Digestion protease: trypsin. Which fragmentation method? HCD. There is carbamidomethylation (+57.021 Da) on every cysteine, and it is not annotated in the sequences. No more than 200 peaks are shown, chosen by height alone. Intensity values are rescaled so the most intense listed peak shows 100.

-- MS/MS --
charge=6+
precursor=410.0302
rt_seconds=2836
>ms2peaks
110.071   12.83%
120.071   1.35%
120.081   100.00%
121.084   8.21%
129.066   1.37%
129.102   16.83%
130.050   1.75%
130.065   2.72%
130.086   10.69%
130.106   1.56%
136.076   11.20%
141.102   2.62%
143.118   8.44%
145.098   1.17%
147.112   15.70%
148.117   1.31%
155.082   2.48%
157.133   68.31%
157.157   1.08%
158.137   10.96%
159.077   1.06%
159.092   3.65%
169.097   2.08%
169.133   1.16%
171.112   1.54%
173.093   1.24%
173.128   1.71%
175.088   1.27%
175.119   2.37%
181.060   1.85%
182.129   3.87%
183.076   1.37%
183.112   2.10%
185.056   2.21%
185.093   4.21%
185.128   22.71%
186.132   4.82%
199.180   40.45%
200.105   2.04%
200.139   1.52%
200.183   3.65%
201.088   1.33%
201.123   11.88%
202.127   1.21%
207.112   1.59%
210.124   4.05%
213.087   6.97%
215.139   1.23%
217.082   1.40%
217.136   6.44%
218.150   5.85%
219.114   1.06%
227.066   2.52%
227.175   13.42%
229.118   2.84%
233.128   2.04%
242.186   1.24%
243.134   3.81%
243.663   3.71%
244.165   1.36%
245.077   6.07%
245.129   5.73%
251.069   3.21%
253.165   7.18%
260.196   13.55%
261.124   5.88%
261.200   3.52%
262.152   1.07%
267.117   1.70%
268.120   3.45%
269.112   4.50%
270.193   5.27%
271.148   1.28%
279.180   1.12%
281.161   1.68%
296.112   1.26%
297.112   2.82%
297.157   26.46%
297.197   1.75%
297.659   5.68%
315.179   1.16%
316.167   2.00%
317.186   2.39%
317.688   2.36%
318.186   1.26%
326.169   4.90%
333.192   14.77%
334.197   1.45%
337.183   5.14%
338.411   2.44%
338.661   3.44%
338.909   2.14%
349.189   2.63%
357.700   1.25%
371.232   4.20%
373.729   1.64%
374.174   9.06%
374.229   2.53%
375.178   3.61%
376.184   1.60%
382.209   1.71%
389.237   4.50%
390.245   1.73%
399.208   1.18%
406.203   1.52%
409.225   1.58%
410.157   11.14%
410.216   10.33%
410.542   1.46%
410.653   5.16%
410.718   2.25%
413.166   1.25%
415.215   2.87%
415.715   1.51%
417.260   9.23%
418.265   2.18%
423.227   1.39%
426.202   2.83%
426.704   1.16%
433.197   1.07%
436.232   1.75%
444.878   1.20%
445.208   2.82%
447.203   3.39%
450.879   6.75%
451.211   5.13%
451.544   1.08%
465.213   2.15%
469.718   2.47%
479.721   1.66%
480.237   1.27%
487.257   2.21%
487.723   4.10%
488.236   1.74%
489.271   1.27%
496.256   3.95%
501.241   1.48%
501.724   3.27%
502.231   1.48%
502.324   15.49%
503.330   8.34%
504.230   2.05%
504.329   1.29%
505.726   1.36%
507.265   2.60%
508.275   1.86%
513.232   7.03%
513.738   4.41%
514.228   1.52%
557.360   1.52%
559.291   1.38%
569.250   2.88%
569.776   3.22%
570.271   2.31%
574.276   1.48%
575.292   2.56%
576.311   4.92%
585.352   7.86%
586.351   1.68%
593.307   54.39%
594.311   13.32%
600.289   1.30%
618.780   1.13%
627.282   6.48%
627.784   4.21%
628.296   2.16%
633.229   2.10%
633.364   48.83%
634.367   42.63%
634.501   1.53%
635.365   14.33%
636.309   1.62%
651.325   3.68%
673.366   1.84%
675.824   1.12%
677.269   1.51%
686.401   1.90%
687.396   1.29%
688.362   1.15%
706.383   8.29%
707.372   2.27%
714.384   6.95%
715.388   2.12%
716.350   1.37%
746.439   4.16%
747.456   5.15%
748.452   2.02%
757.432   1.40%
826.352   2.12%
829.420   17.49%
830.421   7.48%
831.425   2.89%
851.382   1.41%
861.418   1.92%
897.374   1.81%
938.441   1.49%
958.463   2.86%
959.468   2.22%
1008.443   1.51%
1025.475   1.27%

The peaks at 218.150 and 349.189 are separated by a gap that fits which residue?
Delta = 131.039; match: methionine (M) (residue mass 131.040).

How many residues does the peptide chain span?
It contains 21 residues.

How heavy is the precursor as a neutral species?
2454.138 Da; that is (m/z − 1.00728) times 6.

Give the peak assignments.
147.112: y1, 218.150: y2, 349.189: y3, 600.289: y5, 851.382: y7, 426.202: y7++, 469.718: y8++, 513.232: y9++, 569.776: y10++, 627.282: y11++, 675.824: y12++, 450.879: y12+++, 270.193: b2, 417.260: b3, 585.352: b5, 714.384: b6, 357.700: b6++, 829.420: b7, 415.215: b7++, 958.463: b8, 129.102: y1-H2O, 130.086: y1-NH3, 200.139: y2-H2O, 201.123: y2-NH3, 1008.443: y9-NH3, 504.230: y9-H2O++, 618.780: y11-NH3++, 253.165: b2-NH3, 406.203: b7-H2O++, 686.401: a6, 316.167: internal FPA, 326.169: internal PDL, 413.166: internal PAED, 445.208: internal FPAE, 110.071: immonium H, 120.081: immonium F, 121.084: immonium F isotope, 148.117: y1 isotope, 202.127: y2-NH3 isotope, 415.715: b7++ isotope, 418.265: b3 isotope, 426.704: y7++ isotope, 451.211: y12+++ isotope, 451.544: y12+++ 2nd isotope, 513.738: y9++ isotope, 586.351: b5 isotope, 627.784: y11++ isotope, 715.388: b6 isotope, 830.421: b7 isotope, 831.425: b7 2nd isotope, 959.468: b8 isotope

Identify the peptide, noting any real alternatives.
* LRFPAEDEFPDLSSHNNHMAK: 98%

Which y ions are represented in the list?
y1, y2, y3, y5, y7, y8, y9, y10, y11 and y12.

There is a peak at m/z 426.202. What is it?
The peak at m/z 426.202 belongs to y7++, i.e. the last 7 residues (HNNHMAK), charge 2+.